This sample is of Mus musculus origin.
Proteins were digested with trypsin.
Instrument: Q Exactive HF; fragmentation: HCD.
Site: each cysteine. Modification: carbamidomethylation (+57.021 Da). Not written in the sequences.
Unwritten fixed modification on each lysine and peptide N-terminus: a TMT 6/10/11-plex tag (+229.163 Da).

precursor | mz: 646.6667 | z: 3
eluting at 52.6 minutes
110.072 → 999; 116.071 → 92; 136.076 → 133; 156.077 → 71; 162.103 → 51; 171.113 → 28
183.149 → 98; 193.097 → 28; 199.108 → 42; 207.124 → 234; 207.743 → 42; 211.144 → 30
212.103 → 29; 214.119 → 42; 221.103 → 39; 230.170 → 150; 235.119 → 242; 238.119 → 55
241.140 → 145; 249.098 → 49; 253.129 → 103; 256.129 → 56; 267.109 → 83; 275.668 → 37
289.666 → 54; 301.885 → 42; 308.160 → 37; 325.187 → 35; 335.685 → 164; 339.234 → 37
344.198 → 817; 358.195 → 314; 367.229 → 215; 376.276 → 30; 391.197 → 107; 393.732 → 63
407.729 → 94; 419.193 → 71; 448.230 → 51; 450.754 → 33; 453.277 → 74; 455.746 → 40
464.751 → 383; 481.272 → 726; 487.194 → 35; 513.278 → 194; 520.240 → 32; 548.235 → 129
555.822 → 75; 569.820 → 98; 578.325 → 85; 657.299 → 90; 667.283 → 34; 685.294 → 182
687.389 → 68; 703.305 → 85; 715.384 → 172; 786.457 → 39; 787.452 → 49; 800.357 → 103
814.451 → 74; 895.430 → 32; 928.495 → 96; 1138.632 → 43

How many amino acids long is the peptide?
15 residues in total.

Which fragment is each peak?
116.071: y1 +P
253.129: y2 +H
703.305: y6
800.357: y7 +P
367.229: b1 +H
481.272: b2 +N
241.140: b2 2+
578.325: b3 +P
289.666: b3 2+
715.384: b4 +H
358.195: b4 2+
814.451: b5 +V
407.729: b5 2+
928.495: b6 +N
464.751: b6 2+
513.278: b7 2+ +P
1138.632: b8 +L
569.820: b8 2+
235.119: y2-H2O
685.294: y6-H2O
895.430: y8-H2O
455.746: b6-H2O 2+
339.234: a1
453.277: a2
687.389: a4
786.457: a5
171.113: internal-PT-CO
183.149: internal-PL-CO
199.108: internal-PT
211.144: internal-PL
212.103: internal-NP
214.119: internal-VN
238.119: internal-PTG-H2O
249.098: internal-EH-H2O
256.129: internal-PTG
267.109: internal-EH
325.187: internal-NPL
419.193: internal-PTGY
448.230: internal-NPHV
487.194: internal-GYEH
548.235: internal-PTGYE
110.072: imm(H)
136.076: imm(Y)
230.170: tag ion

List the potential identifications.
HNPHVNPLPTGYEHP (prob. 99%)